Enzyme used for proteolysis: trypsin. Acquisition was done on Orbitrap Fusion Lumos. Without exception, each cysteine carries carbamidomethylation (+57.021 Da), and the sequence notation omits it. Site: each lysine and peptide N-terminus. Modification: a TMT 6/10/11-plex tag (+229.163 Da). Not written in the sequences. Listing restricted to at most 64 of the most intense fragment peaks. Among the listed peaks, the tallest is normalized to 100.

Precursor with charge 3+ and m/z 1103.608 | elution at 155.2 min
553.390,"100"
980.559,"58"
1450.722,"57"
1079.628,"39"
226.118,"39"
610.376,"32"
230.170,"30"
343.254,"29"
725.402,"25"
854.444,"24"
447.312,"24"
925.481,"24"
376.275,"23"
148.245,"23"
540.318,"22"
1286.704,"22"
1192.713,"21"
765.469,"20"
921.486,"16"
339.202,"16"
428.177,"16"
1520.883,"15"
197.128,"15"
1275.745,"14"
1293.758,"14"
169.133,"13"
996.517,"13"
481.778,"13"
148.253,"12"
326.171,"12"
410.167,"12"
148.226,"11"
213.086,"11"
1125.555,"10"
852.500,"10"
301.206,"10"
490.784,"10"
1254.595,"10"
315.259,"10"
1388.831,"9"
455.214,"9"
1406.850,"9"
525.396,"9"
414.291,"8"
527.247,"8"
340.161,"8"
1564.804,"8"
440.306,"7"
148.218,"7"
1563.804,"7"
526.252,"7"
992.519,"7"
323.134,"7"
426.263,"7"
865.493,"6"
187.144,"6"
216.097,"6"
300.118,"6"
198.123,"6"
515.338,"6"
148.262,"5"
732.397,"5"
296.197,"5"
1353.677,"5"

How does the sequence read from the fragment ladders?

For the precursor at m/z 1103.608 in charge state 3+, the neutral mass is 3307.802 Da.

The y-ion series, read from the C-terminus, with a start of 19.018 (water plus a proton):
y1 376.275: +357.257 = K(+229.16)
y2 447.312: +71.037 = A
y3 610.376: +163.064 = Y
y4 725.402: +115.026 = D
y5 854.444: +129.042 = E
y6 925.481: +71.037 = A
y7 996.517: +71.036 = A
y8 1125.555: +129.038 = E
y9 1254.595: +129.040 = E
y10 1353.677: +99.082 = V
y11 1450.722: +97.045 = P
y12 1563.804: +113.082 = L/I
Whole peptide (MH+) minus the last y ion: 1745.01 = a stretch that the mass alone does not identify

b series (read from the N-terminus; start 1.007, a proton):
b1 343.254: +342.247 = L/I with the terminal +229.16
b2 440.306: +97.052 = P
b3 553.390: +113.084 = L/I
b5 765.469: +212.079 = perhaps D + P (order unknown)
b6 852.500: +87.031 = S
b7 980.559: +128.059 = Q
b8 1079.628: +99.069 = V
b9 1192.713: +113.085 = L/I
b10 1293.758: +101.045 = T
b11 1406.850: +113.092 = L/I
b12 1520.883: +114.033 = N

The complement of y 1563.804 lies 225.13 from b 1520.883: perhaps P + Q (order unknown)

That gives LPL[212.079 Da]SQVLTLN[225.13 Da]LPVEEAAEDYAK; these steps do not settle the rest. Read L as L or I.

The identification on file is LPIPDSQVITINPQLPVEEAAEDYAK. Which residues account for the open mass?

212.079 = PD (calculated 212.080)
225.13 = PQ (calculated 225.111)
The peptide's calculated mass is 3307.796 Da.

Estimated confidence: high
Annotation:
- 169.133: PV-CO internal
- 197.128: PV internal
- 198.123: PQ-CO internal
- 213.086: PD internal
- 216.097: SQ internal
- 226.118: PQ internal
- 230.170: cleaved tag
- 300.118: PDS internal
- 315.259: a1
- 326.171: IPD internal
- 339.202: PQL internal
- 340.161: NPQ internal
- 343.254: b1
- 376.275: y1
- 428.177: PDSQ internal
- 440.306: b2
- 447.312: y2
- 455.214: PVEE internal
- 525.396: a3
- 526.252: PVEEA internal
- 527.247: PDSQV internal
- 553.390: b3
- 610.376: y3
- 725.402: y4
- 765.469: b5
- 852.500: b6
- 854.444: y5
- 925.481: y6
- 980.559: b7
- 996.517: y7
- 1079.628: b8
- 1125.555: y8
- 1192.713: b9
- 1254.595: y9
- 1275.745: b10-H2O
- 1293.758: b10
- 1353.677: y10
- 1388.831: b11-H2O
- 1406.850: b11
- 1450.722: y11
- 1520.883: b12
- 1563.804: y12
- 1564.804: y12 13C